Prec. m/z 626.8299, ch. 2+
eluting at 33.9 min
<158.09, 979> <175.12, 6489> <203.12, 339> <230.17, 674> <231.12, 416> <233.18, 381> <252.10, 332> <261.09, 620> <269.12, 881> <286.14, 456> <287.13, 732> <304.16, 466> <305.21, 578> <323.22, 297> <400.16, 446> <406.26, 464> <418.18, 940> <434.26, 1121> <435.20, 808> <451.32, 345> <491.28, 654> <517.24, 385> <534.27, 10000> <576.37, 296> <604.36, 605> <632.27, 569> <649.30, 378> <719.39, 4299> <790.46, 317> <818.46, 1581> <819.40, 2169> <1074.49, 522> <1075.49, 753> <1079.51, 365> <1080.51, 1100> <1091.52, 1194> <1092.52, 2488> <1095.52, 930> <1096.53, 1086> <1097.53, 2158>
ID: [TMTpro]-EGLDVMER
Confidence: 99%
Theoretical neutral mass: 1251.6454 Da
Error: -0.1 ppm
Explained intensity: 72%
Bond coverage: 7 of 7
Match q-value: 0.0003
Protein match: E3 ubiquitin-protein ligase MARCHF5 (Marchf5, B0BNF6)
Protein positions: 129-136
Taxon: Rattus norvegicus
Neutral mass: 1251.645 Da
What each peak is:
<158.09, 979> [y1-NH3] <175.12, 6489> [y1] <203.12, 339> [int VM-CO] <230.17, 674> [?] <231.12, 416> [int VM] <233.18, 381> [?] <252.10, 332> [?] <261.09, 620> [int ME] <269.12, 881> [?] <286.14, 456> [int GLD] <287.13, 732> [y2-NH3] <304.16, 466> [y2] <305.21, 578> [tag ion] <323.22, 297> [?] <400.16, 446> [?] <406.26, 464> [a1] <418.18, 940> [y3-NH3] <434.26, 1121> [b1] <435.20, 808> [y3] <451.32, 345> [?] <491.28, 654> [b2] <517.24, 385> [y4-NH3] <534.27, 10000> [y4] <576.37, 296> [a3] <604.36, 605> [b3] <632.27, 569> [y5-NH3] <649.30, 378> [y5] <719.39, 4299> [b4] <790.46, 317> [a5] <818.46, 1581> [b5] <819.40, 2169> [y7] <1074.49, 522> [?] <1075.49, 753> [?] <1079.51, 365> [?] <1080.51, 1100> [?] <1091.52, 1194> [?] <1092.52, 2488> [?] <1095.52, 930> [?] <1096.53, 1086> [?] <1097.53, 2158> [?]

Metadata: The origin of the sample is Rattus norvegicus. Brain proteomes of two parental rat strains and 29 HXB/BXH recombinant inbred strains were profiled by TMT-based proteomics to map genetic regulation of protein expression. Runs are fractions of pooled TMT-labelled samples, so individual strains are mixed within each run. Experimental condition: material: whole brain. Enzyme used for proteolysis: trypsin. The instrument in this experiment was Orbitrap Fusion; ions were fragmented by HCD.